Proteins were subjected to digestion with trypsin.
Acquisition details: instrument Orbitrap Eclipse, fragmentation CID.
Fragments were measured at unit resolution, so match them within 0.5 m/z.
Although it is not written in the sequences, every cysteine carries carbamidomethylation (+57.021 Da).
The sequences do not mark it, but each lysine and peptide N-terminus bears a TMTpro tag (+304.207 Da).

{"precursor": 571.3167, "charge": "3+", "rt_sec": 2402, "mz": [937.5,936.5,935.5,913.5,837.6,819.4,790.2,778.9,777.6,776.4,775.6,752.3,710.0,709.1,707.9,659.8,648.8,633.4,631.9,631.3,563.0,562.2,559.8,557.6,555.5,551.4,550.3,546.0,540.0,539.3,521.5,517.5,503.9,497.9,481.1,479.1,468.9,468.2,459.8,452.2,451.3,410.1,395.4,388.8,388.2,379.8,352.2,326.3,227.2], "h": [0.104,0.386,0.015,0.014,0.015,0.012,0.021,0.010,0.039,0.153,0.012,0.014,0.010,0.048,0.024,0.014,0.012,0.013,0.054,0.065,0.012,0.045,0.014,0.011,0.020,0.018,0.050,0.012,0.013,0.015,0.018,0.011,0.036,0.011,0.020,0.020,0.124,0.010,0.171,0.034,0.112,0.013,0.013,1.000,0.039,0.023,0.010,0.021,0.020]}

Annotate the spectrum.
y1 +K (451.3) | y2 +V (550.3) | y4 +PE (776.4) | y4++ (388.8) | b6 (936.5) | b6++ (468.9) | b6-H2O++ (459.8) | y1 isotope (452.2) | y2 isotope (551.4) | y4 isotope (777.6) | b6 isotope (937.5)

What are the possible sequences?
#1 ESNDSVPEVK [near certain, 98%]

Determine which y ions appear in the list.
y1, y2 and y4.